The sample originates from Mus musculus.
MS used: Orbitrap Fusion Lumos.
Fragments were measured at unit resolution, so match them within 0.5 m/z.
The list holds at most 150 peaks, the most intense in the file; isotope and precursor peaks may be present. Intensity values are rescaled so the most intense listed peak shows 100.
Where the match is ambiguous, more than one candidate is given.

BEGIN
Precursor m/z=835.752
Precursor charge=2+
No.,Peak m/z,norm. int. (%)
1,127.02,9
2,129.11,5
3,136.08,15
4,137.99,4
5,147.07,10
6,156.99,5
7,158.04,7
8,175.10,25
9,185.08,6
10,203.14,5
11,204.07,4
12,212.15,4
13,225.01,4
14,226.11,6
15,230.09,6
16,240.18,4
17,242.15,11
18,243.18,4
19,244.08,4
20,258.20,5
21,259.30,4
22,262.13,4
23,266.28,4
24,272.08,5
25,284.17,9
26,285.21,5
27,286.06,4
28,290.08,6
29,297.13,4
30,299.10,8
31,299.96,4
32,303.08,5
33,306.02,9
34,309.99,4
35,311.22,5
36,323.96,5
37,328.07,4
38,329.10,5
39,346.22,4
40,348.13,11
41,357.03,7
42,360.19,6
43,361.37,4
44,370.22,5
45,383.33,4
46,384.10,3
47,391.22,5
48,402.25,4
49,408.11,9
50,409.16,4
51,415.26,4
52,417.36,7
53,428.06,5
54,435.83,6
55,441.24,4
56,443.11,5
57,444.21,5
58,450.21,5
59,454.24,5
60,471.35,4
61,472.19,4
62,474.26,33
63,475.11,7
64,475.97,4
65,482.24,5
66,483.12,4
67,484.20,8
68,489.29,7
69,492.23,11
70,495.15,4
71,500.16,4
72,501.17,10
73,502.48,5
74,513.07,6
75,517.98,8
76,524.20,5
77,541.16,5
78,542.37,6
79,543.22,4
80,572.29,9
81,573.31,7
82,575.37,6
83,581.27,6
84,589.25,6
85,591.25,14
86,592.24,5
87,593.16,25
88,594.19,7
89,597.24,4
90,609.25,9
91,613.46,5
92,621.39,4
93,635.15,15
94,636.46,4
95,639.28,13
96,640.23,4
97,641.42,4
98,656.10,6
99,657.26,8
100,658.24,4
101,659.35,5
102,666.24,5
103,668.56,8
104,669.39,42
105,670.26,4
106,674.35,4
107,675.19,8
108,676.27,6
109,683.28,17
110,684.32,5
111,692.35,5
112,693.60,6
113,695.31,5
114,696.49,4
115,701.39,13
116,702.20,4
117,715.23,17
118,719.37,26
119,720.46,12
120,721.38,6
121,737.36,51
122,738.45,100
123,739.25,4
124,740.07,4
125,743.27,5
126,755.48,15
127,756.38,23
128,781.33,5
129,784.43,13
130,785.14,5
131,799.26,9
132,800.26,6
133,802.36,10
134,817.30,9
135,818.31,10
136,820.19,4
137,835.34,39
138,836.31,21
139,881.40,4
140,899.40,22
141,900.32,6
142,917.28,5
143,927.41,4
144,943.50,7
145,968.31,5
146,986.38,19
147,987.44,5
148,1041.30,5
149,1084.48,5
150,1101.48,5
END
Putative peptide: GSDNDS(ph)DSGS(ph)DGGGQR
Est. probability: 0.55
Lower-ranked matches: GS(ph)DNDSDSGS(ph)DGGGQR (confidence 0.15); GSDNDS(ph)DS(ph)GSDGGGQR (confidence 0.15); GS(ph)DNDSDS(ph)GSDGGGQR (confidence 0.10)
Protein's organism: Mus musculus
Fragment annotation for the leading candidate:
175.10 → y1
360.19 → y3
417.36 → y4
474.26 → y5
589.25 → y6
756.38 → y7
489.29 → b5
656.10 → b6
572.29 → y6-NH3
802.36 → y9-H3PO4
1084.48 → y11-H3PO4
657.26 → y13-H3PO4^2+
127.02 → b2-H2O
242.15 → b3-H2O
357.03 → b4-NH3
639.28 → b6-NH3
817.30 → b9-H3PO4
475.11 → y5 isotope
640.23 → b6-NH3 isotope